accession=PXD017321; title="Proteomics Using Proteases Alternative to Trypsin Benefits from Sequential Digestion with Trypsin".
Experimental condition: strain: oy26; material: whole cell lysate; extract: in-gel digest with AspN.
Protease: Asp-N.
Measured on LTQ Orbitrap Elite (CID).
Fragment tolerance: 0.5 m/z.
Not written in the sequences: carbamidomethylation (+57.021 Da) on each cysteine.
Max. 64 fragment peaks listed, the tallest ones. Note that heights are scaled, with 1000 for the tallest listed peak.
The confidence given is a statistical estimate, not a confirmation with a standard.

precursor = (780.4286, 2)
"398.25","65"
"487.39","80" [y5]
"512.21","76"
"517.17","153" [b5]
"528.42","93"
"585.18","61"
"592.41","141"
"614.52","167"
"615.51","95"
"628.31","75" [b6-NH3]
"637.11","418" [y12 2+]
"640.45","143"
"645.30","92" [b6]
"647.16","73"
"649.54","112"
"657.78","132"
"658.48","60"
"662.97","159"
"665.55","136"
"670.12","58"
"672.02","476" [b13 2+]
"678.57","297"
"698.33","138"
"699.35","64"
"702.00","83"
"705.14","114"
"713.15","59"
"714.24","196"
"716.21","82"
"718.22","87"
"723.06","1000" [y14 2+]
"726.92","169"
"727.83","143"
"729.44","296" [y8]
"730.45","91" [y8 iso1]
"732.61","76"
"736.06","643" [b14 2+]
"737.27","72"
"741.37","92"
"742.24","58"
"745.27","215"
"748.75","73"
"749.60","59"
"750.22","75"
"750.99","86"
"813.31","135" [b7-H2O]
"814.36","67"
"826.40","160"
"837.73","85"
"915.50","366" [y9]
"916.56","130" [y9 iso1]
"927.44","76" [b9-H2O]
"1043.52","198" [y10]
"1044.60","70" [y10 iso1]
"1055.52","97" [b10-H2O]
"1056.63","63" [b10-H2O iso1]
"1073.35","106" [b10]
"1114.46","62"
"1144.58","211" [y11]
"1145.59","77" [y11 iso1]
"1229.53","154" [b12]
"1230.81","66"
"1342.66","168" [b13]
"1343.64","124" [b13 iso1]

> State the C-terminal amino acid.
A, that is, alanine.

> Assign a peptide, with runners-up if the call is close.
{"DGDKTKWGGKGVLKA": "99%"}

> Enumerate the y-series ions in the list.
y5, y8, y9, y10, y11, y12 and y14.

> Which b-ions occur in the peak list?
b5, b6, b10, b12, b13 and b14.

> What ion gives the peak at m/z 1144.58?
The ion y11 accounts for m/z 1144.58: the last 11 residues (TKWGGKGVLKA), charge 1+.

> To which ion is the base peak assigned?
Ion: y14 2+. m/z: 723.06. Corresponds to the last 14 residues (GDKTKWGGKGVLKA), charge 2+.